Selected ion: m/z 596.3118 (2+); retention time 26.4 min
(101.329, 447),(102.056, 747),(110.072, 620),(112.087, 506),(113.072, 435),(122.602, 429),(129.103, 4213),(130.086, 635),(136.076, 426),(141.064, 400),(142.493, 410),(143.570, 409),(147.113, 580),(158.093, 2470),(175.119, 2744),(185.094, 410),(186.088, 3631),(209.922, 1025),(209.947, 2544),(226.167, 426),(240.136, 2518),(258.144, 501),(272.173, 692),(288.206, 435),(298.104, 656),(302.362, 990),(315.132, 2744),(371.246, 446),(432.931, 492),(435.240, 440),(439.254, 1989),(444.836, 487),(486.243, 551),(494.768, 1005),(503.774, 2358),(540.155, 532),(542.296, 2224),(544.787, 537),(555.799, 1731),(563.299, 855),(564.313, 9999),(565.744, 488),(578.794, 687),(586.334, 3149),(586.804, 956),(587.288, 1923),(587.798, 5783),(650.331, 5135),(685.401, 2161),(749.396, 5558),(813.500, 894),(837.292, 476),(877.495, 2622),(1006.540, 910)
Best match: NAEKVSQM[+15.9949]LR
Est. probability: 0.99
Modified residues: oxidation on M8; Molecular formula: C48H86N16O17S; Precursor mass error: +1.1 ppm; Matched intensity: 72%; Bonds covered: 8 of 9
Fragment assignments:
  175.119 y1
  288.206 y2
  435.240 y3
  563.299 y4
  650.331 y5
  749.396 y6
  877.495 y7
  439.254 y7^2
  1006.540 y8
  503.774 y8^2
  186.088 b2
  315.132 b3
  542.296 b5
  586.334 y5-CH4SO
  685.401 y6-CH4SO
  813.500 y7-CH4SO
  494.768 y8-H2O^2
  298.104 b3-NH3
  158.093 a2
  564.313 precursor-CH4SO^2
  587.798 precursor-NH3^2
  240.136 internal-EK-H2O
  258.144 internal-EK
  102.056 Imm-E
  112.087 Imm-R-NH3

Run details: Material from Homo sapiens was analysed. Peptides were generated by digestion with trypsin. The technique used to fragment the peptides was HCD.